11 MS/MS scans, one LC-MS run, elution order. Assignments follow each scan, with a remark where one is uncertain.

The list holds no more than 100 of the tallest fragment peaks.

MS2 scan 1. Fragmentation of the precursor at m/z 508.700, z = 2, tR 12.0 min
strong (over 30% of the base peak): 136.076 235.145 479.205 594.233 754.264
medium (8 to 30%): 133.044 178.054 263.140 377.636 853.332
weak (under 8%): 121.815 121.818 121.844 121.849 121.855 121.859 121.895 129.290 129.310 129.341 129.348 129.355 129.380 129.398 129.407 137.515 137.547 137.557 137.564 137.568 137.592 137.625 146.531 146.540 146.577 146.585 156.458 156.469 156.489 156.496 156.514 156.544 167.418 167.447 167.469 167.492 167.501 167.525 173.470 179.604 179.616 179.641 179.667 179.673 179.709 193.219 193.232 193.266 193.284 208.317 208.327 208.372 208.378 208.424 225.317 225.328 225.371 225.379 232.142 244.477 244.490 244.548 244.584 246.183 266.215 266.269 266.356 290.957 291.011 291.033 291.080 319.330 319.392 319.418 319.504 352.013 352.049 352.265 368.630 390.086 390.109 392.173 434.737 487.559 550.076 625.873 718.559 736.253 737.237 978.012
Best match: YVC[Carbamidomethyl]N[Deamidated]SC[Carbamidomethyl]GR (confidence 99%)
Fragment ions: {"imm C(cam)": 133.044, "imm Y": 136.076, "y2": 232.142, "a2": 235.145, "b2": 263.140, "y6-H2O++": 368.630, "y6++": 377.636, "y3": 392.173, "y4": 479.205, "y5": 594.233, "y6-H2O": 736.253, "y6-NH3": 737.237, "y6": 754.264, "y7": 853.332}

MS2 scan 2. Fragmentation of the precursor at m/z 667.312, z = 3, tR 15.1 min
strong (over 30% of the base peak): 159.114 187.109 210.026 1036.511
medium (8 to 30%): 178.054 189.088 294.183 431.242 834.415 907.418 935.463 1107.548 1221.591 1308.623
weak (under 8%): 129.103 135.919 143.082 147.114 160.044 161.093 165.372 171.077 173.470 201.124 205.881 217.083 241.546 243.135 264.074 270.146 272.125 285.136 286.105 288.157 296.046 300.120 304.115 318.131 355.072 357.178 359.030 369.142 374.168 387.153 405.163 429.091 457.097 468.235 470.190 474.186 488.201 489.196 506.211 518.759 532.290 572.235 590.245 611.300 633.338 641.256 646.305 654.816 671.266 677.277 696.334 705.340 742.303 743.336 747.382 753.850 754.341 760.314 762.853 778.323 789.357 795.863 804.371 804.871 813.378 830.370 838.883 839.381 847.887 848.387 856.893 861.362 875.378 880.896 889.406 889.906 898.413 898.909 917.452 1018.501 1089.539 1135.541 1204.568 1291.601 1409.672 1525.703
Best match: SVTSTDTSNATTSNTTHFK (confidence 99%)
Fragment ions: {"y1-H2O": 129.103, "y1": 147.114, "a2": 159.114, "internal-TS-CO": 161.093, "internal-TS-H2O": 171.077, "b2": 187.109, "internal-TS": 189.088, "internal-VT": 201.124, "internal-TD": 217.083, "b3-H2O": 270.146, "internal-HF": 285.136, "internal-STD-H2O": 286.105, "b3": 288.157, "y2": 294.183, "internal-TDT-H2O": 300.120, "internal-STD": 304.115, "internal-TDT": 318.131, "b4-H2O": 357.178, "internal-TSNA": 374.168, "internal-TSTD": 405.163, "y3": 431.242, "y8++": 468.235, "y9++": 518.759, "y4": 532.290, "y11++": 611.300, "y5": 633.338, "y12-NH3++": 646.305, "y12++": 654.816, "y13-H2O++": 696.334, "y13++": 705.340, "y6": 747.382, "y14-H2O++": 753.850, "y14-NH3++": 754.341, "y14++": 762.853, "y15-H2O++": 804.371, "y15-NH3++": 804.871, "y15++": 813.378, "y7": 834.415, "y16-H2O++": 847.887, "y16-NH3++": 848.387, "y16++": 856.893, "b9-H2O": 875.378, "y17-H2O++": 898.413, "y17-NH3++": 898.909, "y17++": 907.418, "y8-H2O": 917.452, "y8": 935.463, "y9-H2O": 1018.501, "y9": 1036.511, "y10-H2O": 1089.539, "y10": 1107.548, "y11-NH3": 1204.568, "y11": 1221.591, "y12-NH3": 1291.601, "y12": 1308.623, "y13": 1409.672}

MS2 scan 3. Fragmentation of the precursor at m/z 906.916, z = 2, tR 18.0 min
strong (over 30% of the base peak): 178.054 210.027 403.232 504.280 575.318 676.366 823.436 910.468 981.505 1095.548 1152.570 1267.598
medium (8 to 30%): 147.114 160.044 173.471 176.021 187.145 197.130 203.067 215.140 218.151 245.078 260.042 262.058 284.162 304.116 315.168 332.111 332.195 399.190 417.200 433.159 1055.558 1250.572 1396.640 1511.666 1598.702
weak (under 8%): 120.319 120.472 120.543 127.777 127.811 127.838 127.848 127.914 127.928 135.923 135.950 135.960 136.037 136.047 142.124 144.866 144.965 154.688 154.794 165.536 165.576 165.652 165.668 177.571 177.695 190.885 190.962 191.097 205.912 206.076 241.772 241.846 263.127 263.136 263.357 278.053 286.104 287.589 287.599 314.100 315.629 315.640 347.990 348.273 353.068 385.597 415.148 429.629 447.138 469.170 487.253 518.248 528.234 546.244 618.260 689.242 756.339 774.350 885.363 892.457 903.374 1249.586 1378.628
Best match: LTSDEN[Deamidated]GNASFTATANAK (confidence 99%)
Fragment ions: {"y1": 147.114, "a2": 187.145, "b2-H2O": 197.130, "internal-SD": 203.067, "b2": 215.140, "y2": 218.151, "internal-DE": 245.078, "b3-H2O": 284.162, "internal-TSD-H2O": 286.104, "internal-TSD": 304.116, "internal-SDE-H2O": 314.100, "y3-NH3": 315.168, "internal-SDE": 332.111, "y3": 332.195, "b4-H2O": 399.190, "y4": 403.232, "b4": 417.200, "internal-TSDE": 433.159, "internal-SDEN[Deamidated]": 447.138, "y5-NH3": 487.253, "y5": 504.280, "a5": 518.248, "b5-H2O": 528.234, "b5": 546.244, "y6": 575.318, "y7": 676.366, "y15++": 756.339, "y8": 823.436, "b9-H2O": 885.363, "y9-H2O": 892.457, "b9": 903.374, "y9": 910.468, "y10": 981.505, "y11": 1095.548, "y12": 1152.570, "y13-H2O": 1249.586, "y13-NH3": 1250.572, "y13": 1267.598, "y14-H2O": 1378.628, "y14": 1396.640, "y15": 1511.666, "y16": 1598.702}

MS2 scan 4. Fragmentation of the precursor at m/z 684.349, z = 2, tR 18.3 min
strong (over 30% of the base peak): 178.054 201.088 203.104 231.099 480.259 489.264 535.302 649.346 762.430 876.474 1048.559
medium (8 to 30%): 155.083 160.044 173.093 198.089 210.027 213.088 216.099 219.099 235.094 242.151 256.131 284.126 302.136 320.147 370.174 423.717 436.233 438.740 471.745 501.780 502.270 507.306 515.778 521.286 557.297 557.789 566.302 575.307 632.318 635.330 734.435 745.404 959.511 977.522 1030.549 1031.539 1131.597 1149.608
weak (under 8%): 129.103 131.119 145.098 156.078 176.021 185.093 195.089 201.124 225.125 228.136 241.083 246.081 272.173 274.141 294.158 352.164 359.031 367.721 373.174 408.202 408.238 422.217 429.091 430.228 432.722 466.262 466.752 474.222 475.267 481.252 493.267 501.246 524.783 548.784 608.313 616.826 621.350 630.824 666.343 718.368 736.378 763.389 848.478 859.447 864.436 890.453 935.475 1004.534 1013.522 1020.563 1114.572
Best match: LQGHVNINTATEA (confidence 99%)
Fragment ions: {"internal-TA-CO": 145.098, "internal-TA-H2O": 155.083, "internal-TA": 173.093, "internal-GH": 195.089, "internal-NT-H2O": 198.089, "y2-H2O": 201.088, "internal-TE-CO": 203.104, "internal-TE-H2O": 213.088, "internal-NT": 216.099, "y2": 219.099, "b2-NH3": 225.125, "internal-NI": 228.136, "internal-TE": 231.099, "b2": 242.151, "internal-TAT-H2O": 256.131, "internal-TAT": 274.141, "internal-GHV": 294.158, "y3-H2O": 302.136, "y3": 320.147, "y4-H2O": 373.174, "internal-GHVN": 408.202, "a4": 408.238, "internal-QGHV": 422.217, "b8-NH3++": 430.228, "b4": 436.233, "b8++": 438.740, "y5-H2O": 474.222, "b9-H2O++": 480.259, "b9++": 489.264, "a5": 507.306, "b10-H2O++": 515.778, "b10++": 524.783, "b5": 535.302, "b11-H2O++": 566.302, "b11++": 575.307, "a6": 621.350, "b12-H2O++": 630.824, "b6-NH3": 632.318, "b6": 649.346, "a7": 734.435, "b7-NH3": 745.404, "b7": 762.430, "a8": 848.478, "b8-NH3": 859.447, "b8": 876.474, "b9-H2O": 959.511, "b9": 977.522, "a10": 1020.563, "b10-H2O": 1030.549, "b10-NH3": 1031.539, "b10": 1048.559, "b11-H2O": 1131.597, "b11": 1149.608}

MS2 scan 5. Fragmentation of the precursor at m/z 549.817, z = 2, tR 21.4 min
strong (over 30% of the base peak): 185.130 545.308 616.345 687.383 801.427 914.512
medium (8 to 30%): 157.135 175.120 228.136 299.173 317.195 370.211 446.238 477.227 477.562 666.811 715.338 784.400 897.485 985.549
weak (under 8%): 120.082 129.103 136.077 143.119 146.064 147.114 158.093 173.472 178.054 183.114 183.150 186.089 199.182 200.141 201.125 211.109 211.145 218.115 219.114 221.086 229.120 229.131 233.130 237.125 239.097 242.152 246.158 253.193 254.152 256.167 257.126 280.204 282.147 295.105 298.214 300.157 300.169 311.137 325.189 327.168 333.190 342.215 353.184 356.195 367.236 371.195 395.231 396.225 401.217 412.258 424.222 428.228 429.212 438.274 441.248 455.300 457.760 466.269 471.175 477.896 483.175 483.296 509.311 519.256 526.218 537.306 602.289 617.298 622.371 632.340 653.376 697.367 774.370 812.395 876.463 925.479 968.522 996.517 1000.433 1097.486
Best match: LALNAAVEAAR (confidence 99%)
Fragment ions: {"a2": 157.135, "y1-NH3": 158.093, "y1": 175.120, "b2": 185.130, "internal-NA": 186.089, "internal-LN-CO": 200.141, "internal-VE-CO": 201.125, "internal-VE-H2O": 211.109, "internal-LN": 228.136, "internal-VE": 229.120, "y2-NH3": 229.131, "internal-AAV": 242.152, "y2": 246.158, "internal-NAA": 257.126, "b3-H2O": 280.204, "internal-AVE-H2O": 282.147, "b3": 298.214, "internal-ALN": 299.173, "internal-AVE": 300.157, "y3-NH3": 300.169, "y3": 317.195, "internal-NAAV": 356.195, "internal-ALNA": 370.211, "internal-AAVE": 371.195, "b4-NH3": 395.231, "y8++": 401.217, "b4": 412.258, "y4-H2O": 428.228, "y4-NH3": 429.212, "y4": 446.238, "a5": 455.300, "y9++": 457.760, "b5-NH3": 466.269, "b5": 483.296, "b6-NH3": 537.306, "y5": 545.308, "y6": 616.345, "y7": 687.383, "y8-NH3": 784.400, "y8": 801.427, "y9-NH3": 897.485, "y9": 914.512, "y10-NH3": 968.522, "y10": 985.549}

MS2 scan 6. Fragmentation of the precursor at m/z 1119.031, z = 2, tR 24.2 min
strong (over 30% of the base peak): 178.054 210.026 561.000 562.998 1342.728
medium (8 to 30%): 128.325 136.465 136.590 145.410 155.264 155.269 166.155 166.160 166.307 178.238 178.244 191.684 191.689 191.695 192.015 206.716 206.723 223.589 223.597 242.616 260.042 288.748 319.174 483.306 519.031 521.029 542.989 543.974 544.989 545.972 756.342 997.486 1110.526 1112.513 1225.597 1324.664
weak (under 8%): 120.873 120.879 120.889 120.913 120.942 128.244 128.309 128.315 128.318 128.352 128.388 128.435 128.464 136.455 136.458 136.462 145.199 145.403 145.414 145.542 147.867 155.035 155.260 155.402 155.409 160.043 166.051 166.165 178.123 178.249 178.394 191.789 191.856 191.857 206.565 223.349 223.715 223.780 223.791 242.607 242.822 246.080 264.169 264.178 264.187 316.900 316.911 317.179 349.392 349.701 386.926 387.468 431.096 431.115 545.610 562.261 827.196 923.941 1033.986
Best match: VAGYSNSSFVIDLQH[Carbamidomethyl]QDGSR (confidence 40%)
Fragment ions: {"y3": 319.174, "y5": 562.261, "y6": 756.342, "y16++": 923.941, "y8": 997.486, "y18++": 1033.986, "precursor-NH3++": 1110.526, "y9": 1112.513, "y10": 1225.597, "y11": 1324.664}

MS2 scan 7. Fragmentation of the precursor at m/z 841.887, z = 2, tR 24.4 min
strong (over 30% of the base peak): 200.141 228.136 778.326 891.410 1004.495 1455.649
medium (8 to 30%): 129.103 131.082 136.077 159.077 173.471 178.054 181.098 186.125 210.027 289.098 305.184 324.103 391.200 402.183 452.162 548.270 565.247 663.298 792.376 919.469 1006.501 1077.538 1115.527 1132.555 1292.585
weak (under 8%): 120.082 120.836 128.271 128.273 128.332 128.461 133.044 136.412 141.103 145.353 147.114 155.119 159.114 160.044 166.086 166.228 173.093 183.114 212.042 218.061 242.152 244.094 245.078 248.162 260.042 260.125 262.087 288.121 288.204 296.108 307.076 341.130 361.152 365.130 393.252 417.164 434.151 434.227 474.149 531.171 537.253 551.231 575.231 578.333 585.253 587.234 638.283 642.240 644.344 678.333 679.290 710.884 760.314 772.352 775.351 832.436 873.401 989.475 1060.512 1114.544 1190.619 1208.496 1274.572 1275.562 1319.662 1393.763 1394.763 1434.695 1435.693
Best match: NIYC[Carbamidomethyl]QIIDDNEGKT (confidence 99%)
Fragment ions: {"imm C(cam)": 133.044, "imm Y": 136.077, "internal-GK": 186.125, "a2": 200.141, "b2": 228.136, "internal-QI": 242.152, "internal-NE": 244.094, "y2": 248.162, "internal-C[Carbamidomethyl]Q": 289.098, "internal-YC[Carbamidomethyl]-CO": 296.108, "y3": 305.184, "internal-YC[Carbamidomethyl]": 324.103, "b3": 391.200, "internal-C[Carbamidomethyl]QI": 402.183, "y4": 434.227, "internal-YC[Carbamidomethyl]Q": 452.162, "internal-DDNE": 474.149, "y5": 548.270, "b4": 551.231, "internal-IYC[Carbamidomethyl]Q": 565.247, "y11-NH3++": 638.283, "y6": 663.298, "b5": 679.290, "y7-H2O": 760.314, "b6-NH3": 775.351, "y7": 778.326, "b6": 792.376, "y8-H2O": 873.401, "y8": 891.410, "y9": 1004.495, "y10-H2O": 1114.544, "y10-NH3": 1115.527, "y10": 1132.555, "y11-H2O": 1274.572, "y11-NH3": 1275.562, "y11": 1292.585, "y12": 1455.649}

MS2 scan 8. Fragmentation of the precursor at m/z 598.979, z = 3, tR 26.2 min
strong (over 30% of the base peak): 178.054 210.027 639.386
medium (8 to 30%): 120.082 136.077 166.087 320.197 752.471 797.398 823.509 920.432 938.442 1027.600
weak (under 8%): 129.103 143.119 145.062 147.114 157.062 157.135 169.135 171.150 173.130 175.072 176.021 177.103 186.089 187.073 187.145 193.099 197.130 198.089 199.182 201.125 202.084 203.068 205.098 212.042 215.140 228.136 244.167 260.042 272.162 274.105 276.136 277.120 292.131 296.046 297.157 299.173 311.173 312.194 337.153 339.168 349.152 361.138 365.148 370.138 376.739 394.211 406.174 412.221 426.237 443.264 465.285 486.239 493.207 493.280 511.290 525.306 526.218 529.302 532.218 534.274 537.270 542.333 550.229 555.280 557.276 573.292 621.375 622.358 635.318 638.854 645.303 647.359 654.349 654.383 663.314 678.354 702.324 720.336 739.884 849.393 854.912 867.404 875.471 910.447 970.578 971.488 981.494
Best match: unassigned

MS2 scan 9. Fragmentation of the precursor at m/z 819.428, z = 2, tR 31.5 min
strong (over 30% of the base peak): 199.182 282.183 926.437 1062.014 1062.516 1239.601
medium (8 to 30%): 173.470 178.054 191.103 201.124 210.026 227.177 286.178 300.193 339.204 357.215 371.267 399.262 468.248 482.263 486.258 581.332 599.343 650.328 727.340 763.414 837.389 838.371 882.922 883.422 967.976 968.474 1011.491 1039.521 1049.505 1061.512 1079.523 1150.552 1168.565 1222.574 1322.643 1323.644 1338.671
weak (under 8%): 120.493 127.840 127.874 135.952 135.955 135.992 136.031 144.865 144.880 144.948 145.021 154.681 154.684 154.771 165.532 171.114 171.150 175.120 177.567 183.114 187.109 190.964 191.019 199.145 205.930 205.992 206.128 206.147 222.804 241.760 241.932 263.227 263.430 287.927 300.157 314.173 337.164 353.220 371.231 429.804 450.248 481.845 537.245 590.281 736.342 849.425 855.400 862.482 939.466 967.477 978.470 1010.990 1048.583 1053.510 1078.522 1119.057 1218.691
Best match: ISVVAEIAQHLGNDTA (confidence 99%)
Fragment ions: {"b2-H2O": 183.114, "y2": 191.103, "b2": 201.124, "b3-H2O": 282.183, "internal-SVV": 286.178, "internal-VAE": 300.157, "b3": 300.193, "internal-AEI": 314.173, "internal-AQH": 337.164, "internal-SVVA": 357.215, "a4": 371.267, "b4": 399.262, "internal-IAQH": 450.248, "b11++": 581.332, "y6": 590.281, "b6": 599.343, "y7": 727.340, "y8-H2O": 837.389, "y8-NH3": 838.371, "y8": 855.400, "y9": 926.437, "y10": 1039.521, "b10": 1048.583, "y11-H2O": 1150.552, "y11": 1168.565, "b12": 1218.691, "y12-NH3": 1222.574, "y12": 1239.601, "y13": 1338.671}

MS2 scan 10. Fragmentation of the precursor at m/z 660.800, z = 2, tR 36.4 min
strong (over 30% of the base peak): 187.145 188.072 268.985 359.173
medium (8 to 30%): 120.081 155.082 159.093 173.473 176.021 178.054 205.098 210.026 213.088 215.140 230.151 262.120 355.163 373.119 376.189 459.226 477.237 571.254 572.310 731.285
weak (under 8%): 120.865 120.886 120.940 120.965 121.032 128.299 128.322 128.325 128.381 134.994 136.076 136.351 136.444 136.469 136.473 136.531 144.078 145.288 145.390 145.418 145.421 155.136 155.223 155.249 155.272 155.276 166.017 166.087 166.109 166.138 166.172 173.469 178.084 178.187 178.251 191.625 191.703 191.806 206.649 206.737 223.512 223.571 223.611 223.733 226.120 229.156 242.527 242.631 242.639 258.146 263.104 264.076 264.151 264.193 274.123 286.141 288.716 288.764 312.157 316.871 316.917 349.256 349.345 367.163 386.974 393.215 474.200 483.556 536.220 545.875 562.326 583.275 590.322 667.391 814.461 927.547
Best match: TIFDLC[Carbamidomethyl]PDPGW (confidence 99%)
Fragment ions: {"imm F": 120.081, "imm W": 159.093, "a2": 187.145, "y1": 205.098, "b2": 215.140, "y2": 262.120, "y3": 359.173, "internal-PDPG": 367.163, "internal-C[Carbamidomethyl]PD": 373.119, "internal-IFD": 376.189, "b4-H2O": 459.226, "y4": 474.200, "b4": 477.237, "internal-FDLC[Carbamidomethyl]": 536.220, "a5": 562.326, "y5": 571.254, "b5-H2O": 572.310, "b5": 590.322, "y6": 731.285}

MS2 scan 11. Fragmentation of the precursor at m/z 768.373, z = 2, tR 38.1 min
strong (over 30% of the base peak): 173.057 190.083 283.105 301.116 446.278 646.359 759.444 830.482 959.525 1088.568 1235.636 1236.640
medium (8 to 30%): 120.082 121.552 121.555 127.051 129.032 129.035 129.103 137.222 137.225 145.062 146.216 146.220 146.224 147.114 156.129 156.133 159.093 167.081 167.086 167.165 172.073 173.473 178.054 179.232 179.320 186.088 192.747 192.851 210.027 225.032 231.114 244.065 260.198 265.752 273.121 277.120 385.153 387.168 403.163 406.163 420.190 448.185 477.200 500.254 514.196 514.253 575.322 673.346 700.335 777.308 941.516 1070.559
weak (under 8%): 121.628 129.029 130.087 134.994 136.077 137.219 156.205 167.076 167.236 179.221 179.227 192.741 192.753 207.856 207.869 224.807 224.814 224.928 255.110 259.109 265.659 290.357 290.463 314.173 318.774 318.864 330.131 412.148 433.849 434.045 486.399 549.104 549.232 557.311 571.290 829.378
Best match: N[Deamidated]GQFEEAIAEWLK (confidence 99%)
Fragment ions: {"imm F": 120.082, "y1-H2O": 129.103, "y1-NH3": 130.087, "a2": 145.062, "y1": 147.114, "imm W": 159.093, "b2": 173.057, "internal-GQ": 186.088, "internal-FE-H2O": 259.109, "y2": 260.198, "a3": 273.121, "internal-FE": 277.120, "b3-H2O": 283.105, "b3": 301.116, "internal-EAI": 314.173, "internal-EEA": 330.131, "internal-AEW": 387.168, "internal-FEE": 406.163, "a4": 420.190, "y3": 446.278, "b4": 448.185, "internal-FEEA": 477.200, "internal-IAEW": 500.254, "y4-H2O": 557.311, "y4": 575.322, "y5": 646.359, "y11-H2O++": 673.346, "y6": 759.444, "b7": 777.308, "y7": 830.482, "y8-H2O": 941.516, "y8": 959.525, "y9-H2O": 1070.559, "y9": 1088.568, "y10": 1235.636, "y10 isotope": 1236.640}

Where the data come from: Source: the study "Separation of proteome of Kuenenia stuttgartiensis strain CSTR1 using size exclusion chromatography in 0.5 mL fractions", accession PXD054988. Sample species: Candidatus Kuenenia stuttgartensis. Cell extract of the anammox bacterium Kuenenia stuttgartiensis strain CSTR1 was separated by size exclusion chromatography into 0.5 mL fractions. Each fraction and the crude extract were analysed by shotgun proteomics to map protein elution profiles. Conditions of this sample: run type: fraction series; strain: CSTR1; material: cell extract; extract: size exclusion fraction F3 (0.5 mL); fraction: F3. Digestion was done with trypsin. Mass spectrometer: Orbitrap Fusion. Fragmentation method: HCD.